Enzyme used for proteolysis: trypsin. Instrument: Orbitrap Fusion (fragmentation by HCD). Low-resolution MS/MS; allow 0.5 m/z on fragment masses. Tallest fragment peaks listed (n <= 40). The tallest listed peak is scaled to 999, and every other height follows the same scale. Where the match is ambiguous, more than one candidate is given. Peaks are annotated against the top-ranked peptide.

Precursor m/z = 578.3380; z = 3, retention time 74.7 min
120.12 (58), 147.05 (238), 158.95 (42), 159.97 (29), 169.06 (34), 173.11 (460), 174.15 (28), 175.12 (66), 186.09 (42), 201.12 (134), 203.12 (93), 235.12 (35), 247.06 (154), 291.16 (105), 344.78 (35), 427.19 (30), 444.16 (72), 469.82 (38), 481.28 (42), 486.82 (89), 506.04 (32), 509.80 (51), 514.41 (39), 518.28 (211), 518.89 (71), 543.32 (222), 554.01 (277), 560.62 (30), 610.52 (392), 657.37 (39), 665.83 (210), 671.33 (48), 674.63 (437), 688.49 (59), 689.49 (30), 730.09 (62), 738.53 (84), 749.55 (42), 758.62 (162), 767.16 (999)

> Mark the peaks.
175.12 y1 | 444.16 y3 | 688.49 y5 | 344.78 y5++ | 469.82 y7++ | 518.28 y8++ | 554.01 y9++ | 610.52 y10++ | 674.63 y11++ | 738.53 y12++ | 767.16 y13++ | 201.12 b2 | 173.11 a2 | 120.12 Imm-F | 689.49 y5 isotope

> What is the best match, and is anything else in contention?
#1 SLGQQLAPHLPFLRR (prob. 99%)